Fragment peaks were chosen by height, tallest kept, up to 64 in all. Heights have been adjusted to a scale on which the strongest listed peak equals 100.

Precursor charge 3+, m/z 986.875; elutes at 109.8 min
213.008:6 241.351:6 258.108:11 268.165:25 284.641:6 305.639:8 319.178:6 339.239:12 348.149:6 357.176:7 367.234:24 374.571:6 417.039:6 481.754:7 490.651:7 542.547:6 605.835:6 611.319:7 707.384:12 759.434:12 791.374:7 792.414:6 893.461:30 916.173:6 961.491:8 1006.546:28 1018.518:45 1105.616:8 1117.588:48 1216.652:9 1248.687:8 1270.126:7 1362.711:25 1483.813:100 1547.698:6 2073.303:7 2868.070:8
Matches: {"TLHNGALWIVEQIPGLVVGSDQTEILR": "good"}
Modifications: none; Chemical formula: C133H216N36O40; Theoretical neutral mass: 2957.5975 Da; Share of listed intensity explained: 72%; Bond coverage: 11 of 26; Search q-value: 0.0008; Precursor neutral mass: 2957.603 Da; Stretches of unproven order: T1-L7, E11-Q12, P14-L16, S20-D21, Q22-R27
Ion assignments:
  258.11 internal EQ
  268.17 internal IPG
  357.18 internal VEQ
  367.23 internal PGLV
  707.38 b7
  759.43 y6
  893.46 b8
  961.49 y8
  1006.55 b9
  1018.52 y9
  1105.62 b10
  1117.59 y10
  1216.65 y11
  1362.71 b12
  1483.81 y14

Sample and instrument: The proteins had been digested by trypsin. Measurements were performed with Q Exactive as the instrument.